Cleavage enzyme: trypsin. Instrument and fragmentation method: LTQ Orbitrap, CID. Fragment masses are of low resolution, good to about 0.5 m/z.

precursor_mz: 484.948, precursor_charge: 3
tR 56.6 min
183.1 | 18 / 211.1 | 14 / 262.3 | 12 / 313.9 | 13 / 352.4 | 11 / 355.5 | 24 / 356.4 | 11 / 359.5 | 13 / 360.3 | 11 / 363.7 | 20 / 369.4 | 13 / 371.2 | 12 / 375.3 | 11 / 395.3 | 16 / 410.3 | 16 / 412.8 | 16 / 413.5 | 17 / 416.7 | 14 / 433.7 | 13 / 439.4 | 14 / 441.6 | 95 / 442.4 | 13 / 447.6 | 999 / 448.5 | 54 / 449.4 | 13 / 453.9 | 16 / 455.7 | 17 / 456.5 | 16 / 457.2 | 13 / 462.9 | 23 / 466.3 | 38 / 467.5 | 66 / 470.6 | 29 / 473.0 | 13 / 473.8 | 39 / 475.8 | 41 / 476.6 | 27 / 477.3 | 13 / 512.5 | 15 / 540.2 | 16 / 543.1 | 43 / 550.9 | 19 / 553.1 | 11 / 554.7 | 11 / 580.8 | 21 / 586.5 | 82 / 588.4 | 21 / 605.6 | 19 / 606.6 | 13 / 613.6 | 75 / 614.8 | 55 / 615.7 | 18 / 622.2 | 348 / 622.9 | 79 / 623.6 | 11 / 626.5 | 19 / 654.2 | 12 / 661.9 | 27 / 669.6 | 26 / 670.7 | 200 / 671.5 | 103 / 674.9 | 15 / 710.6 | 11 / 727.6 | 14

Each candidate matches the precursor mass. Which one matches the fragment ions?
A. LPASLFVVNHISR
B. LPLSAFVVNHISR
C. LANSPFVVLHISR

Answer: A
A count of matched b and y ions gives 14 for A, 11 for B and 5 for C.

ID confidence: 0.99
What each peak is:
543.1 y9++
586.5 y10++
622.2 y11++
670.7 y12++
447.6 y12+++
441.6 y12-H2O+++ or y12-NH3+++